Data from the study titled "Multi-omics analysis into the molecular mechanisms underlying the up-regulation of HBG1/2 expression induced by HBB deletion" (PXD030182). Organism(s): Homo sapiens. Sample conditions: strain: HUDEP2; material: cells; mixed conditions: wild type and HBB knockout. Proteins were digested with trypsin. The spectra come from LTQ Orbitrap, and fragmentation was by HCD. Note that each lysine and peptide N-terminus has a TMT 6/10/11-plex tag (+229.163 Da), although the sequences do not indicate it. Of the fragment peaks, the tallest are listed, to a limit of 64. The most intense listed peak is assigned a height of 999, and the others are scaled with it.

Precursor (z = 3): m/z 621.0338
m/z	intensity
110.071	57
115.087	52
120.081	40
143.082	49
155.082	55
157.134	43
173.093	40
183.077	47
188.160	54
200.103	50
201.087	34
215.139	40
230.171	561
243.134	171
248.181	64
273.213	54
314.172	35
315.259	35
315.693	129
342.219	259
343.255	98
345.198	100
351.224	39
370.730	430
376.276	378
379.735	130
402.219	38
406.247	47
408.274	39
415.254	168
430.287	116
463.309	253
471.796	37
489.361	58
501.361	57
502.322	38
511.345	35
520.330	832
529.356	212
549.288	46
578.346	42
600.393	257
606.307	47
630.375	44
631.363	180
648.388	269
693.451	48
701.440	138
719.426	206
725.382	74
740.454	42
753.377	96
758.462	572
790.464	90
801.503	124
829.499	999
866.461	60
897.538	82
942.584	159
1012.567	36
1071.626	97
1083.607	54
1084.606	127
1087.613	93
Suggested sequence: ISVATGALEAAQGSK
Confidence in the match: 99%
Taxon: Homo sapiens; Stretches of unproven order: none
Fragment assignments:
* 115.087 = int AA-CO
* 143.082 = int AA
* 155.082 = int AT-H2O
* 173.093 = int AT
* 183.077 = int EA-H2O
* 200.103 = int AQ
* 201.087 = int EA
* 215.139 = int LE-CO
* 230.171 = cleaved tag
* 243.134 = int LE
* 314.172 = int ALE
* 315.259 = a1
* 315.693 = y4-H2O^2
* 343.255 = b1
* 376.276 = y1
* 430.287 = b2
* 463.309 = y2
* 501.361 = a3
* 502.322 = y3-H2O
* 511.345 = b3-H2O
* 520.330 = y3
* 529.356 = b3
* 600.393 = b4
* 630.375 = y4-H2O
* 648.388 = y4
* 701.440 = b5
* 719.426 = y5
* 740.454 = b6-H2O
* 758.462 = b6
* 790.464 = y6
* 801.503 = a7
* 829.499 = b7
* 942.584 = b8
* 1071.626 = b9
Likely co-fragmented peptide: DGFGFIK/2 at m/z 621.37, with b2 402.219, y2 489.361, b3 549.288, b4 606.307, y4 693.451, b5 753.377, b6 866.461, y6 897.538